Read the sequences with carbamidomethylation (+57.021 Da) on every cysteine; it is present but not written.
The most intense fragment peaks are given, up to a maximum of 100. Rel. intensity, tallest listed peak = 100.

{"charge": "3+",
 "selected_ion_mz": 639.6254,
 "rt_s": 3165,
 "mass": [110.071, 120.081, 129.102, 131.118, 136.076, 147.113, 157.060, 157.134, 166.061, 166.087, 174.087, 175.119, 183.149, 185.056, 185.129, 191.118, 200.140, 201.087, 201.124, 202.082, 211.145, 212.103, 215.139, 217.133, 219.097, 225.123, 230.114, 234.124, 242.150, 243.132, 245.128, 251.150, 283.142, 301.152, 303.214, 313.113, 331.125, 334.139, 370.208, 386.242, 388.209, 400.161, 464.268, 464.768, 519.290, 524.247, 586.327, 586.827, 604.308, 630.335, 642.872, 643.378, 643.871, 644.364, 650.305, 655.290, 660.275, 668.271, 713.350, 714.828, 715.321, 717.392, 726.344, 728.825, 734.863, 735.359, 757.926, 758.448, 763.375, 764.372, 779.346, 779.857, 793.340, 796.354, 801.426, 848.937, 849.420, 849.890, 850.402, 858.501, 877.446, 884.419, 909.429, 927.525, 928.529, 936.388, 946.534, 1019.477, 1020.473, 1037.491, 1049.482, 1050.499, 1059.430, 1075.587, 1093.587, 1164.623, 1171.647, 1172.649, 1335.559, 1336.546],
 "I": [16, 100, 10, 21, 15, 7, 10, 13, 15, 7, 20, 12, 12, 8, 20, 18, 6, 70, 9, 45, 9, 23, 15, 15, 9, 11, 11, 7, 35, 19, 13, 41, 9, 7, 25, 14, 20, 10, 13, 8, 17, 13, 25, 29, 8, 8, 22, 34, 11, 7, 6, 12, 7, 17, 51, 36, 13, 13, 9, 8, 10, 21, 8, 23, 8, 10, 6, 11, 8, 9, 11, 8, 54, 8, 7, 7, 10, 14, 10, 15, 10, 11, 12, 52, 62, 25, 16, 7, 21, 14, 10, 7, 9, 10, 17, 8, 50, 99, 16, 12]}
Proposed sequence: IHHFDPHYFDFELEA [very strong]
Monoisotopic mass: 1915.8529 Da
Mass error: +0.7 ppm
Cleavages seen: 9 of 14
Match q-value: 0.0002
Source protein: Eukaryotic translation initiation factor 3 subunit I (EIF3I, A0A6A4TL54)
Location: 316-330
Taxon: Scophthalmus maximus
Neutral mass: 1915.854 Da
Order not fixed by the main ion series: I1-H2, F4-D5, P6-H7, F9-D10, E14-A15
Fragment matches:
* 219.097 = y2
* 251.150 = b2
* 388.209 = b3
* 650.305 = b5
* 884.419 = b7
* 524.247 = b8^2
* 655.290 = b10^2
* 728.825 = b11^2
* 793.340 = b12^2
* 849.890 = b13^2
* 201.087 = y2-18
* 400.161 = internal HFD
* 660.275 = internal PHYFD
* 110.071 = Imm-H
* 120.081 = Imm-F
* 136.076 = Imm-Y

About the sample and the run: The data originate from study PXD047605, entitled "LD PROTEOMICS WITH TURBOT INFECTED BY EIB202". Origin (species): Scophthalmus maximus. Recorded for this sample: material: liver lipid droplets; time: 48 hours post-injection; treatment: PBS injection (control). Proteins were subjected to digestion with trypsin. Fragmentation: HCD; instrument: Q Exactive HF.